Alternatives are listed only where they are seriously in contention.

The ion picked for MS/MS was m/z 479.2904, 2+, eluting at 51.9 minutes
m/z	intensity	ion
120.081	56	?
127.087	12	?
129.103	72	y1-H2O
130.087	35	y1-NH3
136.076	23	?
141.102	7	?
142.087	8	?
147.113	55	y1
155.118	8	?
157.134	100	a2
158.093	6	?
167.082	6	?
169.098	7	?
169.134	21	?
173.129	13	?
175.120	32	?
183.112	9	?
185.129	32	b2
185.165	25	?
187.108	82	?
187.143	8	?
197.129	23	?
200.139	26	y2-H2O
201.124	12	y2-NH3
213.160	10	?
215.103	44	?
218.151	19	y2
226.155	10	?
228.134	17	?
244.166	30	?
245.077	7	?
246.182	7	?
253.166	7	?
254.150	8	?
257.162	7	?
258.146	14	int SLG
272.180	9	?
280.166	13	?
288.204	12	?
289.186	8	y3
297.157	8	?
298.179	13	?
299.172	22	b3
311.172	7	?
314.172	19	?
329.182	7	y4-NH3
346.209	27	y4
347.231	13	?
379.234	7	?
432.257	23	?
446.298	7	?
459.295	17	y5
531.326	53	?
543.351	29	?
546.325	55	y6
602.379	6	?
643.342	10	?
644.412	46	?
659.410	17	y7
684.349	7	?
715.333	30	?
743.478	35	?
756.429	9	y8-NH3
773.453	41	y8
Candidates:
#1 ALNISLGAAK	near certain, 99%
Elemental formula: C42H76N12O13
Calculated monoisotopic mass: 956.5655 Da
Share of listed intensity explained: 40%
Backbone bonds with an ion: 8 of 9
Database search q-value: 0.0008
Neutral mass: 956.566 Da
Order taken from the database: A1-L2

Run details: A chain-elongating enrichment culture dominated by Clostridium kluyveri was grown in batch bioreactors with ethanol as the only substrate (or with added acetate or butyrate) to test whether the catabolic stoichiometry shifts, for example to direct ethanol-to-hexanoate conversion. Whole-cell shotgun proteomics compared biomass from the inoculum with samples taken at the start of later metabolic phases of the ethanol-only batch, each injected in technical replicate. Sample details: organism: Clostridium kluyveri-dominated enrichment culture; material: cell pellet; medium: mineral medium. Proteins were cut into peptides with trypsin. Instrument: Q Exactive, HCD.